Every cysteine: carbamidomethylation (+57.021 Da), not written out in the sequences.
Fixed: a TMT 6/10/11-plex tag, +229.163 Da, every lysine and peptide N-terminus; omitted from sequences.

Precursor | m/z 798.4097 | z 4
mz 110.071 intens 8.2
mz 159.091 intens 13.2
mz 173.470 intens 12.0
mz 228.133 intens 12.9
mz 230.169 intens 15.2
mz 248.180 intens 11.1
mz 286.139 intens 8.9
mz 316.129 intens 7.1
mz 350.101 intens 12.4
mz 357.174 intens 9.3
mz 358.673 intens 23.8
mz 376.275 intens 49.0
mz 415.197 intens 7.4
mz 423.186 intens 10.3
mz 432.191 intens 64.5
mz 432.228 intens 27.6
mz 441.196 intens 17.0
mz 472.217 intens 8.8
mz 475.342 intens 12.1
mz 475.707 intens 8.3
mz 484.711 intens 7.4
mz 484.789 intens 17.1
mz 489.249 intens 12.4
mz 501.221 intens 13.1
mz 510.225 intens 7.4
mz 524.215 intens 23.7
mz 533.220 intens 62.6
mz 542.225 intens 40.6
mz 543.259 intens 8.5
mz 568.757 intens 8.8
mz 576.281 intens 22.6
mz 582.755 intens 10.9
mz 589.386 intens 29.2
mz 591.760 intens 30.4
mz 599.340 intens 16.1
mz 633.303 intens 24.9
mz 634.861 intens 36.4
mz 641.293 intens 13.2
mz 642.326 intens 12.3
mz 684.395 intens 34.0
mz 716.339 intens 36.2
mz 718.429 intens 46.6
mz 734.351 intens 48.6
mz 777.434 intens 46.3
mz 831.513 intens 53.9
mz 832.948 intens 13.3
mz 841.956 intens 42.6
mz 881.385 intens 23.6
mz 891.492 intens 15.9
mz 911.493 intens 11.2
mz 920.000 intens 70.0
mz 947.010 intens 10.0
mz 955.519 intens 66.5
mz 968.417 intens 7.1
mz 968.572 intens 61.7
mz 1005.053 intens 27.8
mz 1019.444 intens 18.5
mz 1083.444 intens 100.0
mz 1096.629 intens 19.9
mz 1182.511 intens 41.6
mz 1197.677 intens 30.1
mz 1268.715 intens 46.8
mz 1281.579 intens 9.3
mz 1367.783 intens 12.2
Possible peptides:
1. SN(deam)GSGTM(ox)SDVVAGVEWVATQHLENVK, 95%
PTMs: deamidation on N2 and oxidation on M7
Bonds covered: 24 of 25
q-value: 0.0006
Protein: Serine-type endopeptidase-like protein (CTHT_0008160, G0RZZ4)
Protein positions: 252-277
Species: Chaetomium thermophilum
Precursor neutral mass: 3189.610 Da
Order taken from the database: S1-N2
Matched peaks:
110.071	immonium H
159.091	immonium W
228.133	internal-VAG
230.169	tag ion
286.139	internal-GVE
316.129	internal-EW
350.101	internal-M(ox)SD
357.174	internal-LEN
376.275	y1+
415.197	b2-NH3+
432.228	b2+
472.217	internal-GVEW
475.342	y2+
484.789	y6++
489.249	b3+
576.281	b4+
589.386	y3+
599.340	y8++
633.303	b5+
634.861	y9++
684.395	y10++
716.339	b6-H2O+
718.429	y4+
734.351	b6+
777.434	y11++
831.513	y5+
832.948	y12-H2O++
841.956	y12++
881.385	b7+
891.492	y13++
911.493	y14-NH3++
920.000	y14++
947.010	y15-NH3++
955.519	y15++
968.417	b8+
968.572	y6+
1005.053	y16++
1019.444	b9-CH4SO+
1083.444	b9+
1096.629	y7+
1182.511	b10+
1197.677	y8+
1268.715	y9+
1281.579	b11+
1367.783	y10+

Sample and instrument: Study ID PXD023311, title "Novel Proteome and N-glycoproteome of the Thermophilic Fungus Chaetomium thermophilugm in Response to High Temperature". Source organism: Thermochaetoides thermophila. Conditions of this sample: strain: CGMCC 3.17990; material: mycelium; medium: CCM medium; time: 3 days growth; temperature: 30, 50 and 55 °C mixed in one TMT set; fraction: 15. Digestion protease: trypsin. The measurements used Q Exactive Plus as the mass spectrometer and HCD for fragmentation.